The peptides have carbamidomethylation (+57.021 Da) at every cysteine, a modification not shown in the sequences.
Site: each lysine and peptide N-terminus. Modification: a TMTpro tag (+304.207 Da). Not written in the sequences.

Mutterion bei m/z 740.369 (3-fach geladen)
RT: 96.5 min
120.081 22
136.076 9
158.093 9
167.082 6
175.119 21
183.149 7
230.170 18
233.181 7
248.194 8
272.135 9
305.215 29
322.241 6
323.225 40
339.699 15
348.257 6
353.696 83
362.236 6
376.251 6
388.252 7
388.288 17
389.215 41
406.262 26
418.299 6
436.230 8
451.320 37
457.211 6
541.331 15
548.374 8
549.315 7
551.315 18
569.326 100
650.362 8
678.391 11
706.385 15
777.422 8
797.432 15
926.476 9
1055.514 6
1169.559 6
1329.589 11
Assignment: TYHALCNEEFTIFNR (secure, 99%)
PTMs: only the fixed ones
Chemical formula: C93[13C]7H148N24[15N]2O29S
Calculated mass: 2218.0802 Da
Cleavages seen: 13 of 14
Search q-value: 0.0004
Protein match: Cohesin subunit SA-2 (Stag2, O35638)
Location: 635-649
Organism: Mus musculus
Order not fixed by the main ion series: F13-N14
Peaks accounted for: {"120.081": "immonium F", "136.076": "immonium Y", "158.093": "y_1-NH3+", "175.119": "y_1+", "272.135": "y_2-NH3+", "305.215": "whole tag", "353.696": "b_3++", "389.215": "b_4++", "406.262": "b_1+", "436.230": "y_3+", "541.331": "a_2+", "549.315": "y_4+", "551.315": "b_2-H2O+", "569.326": "b_2+", "650.362": "y_5+", "678.391": "a_3+", "706.385": "b_3+", "777.422": "b_4+", "797.432": "y_6+", "926.476": "y_7+", "1055.514": "y_8+", "1169.559": "y_9+", "1329.589": "y_10+"}

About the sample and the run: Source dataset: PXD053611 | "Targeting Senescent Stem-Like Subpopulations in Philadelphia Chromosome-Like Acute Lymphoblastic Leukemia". Sample from Mus musculus. Experimental condition: run type: fraction series; material: leukemia cells from xenograft; health: CRLF2-rearranged Ph-like B-cell acute lymphoblastic leukemia; treatment: ruxolitinib in vivo; extract: TiO2 phosphopeptide enrichment; mixed channels: ruxolitinib 0, 3, 7, 28, 56 days in two xenograft models; fraction: 17. The enzyme used for digestion was trypsin. Mass spectrometer: Q Exactive HF. Fragmentation method: HCD.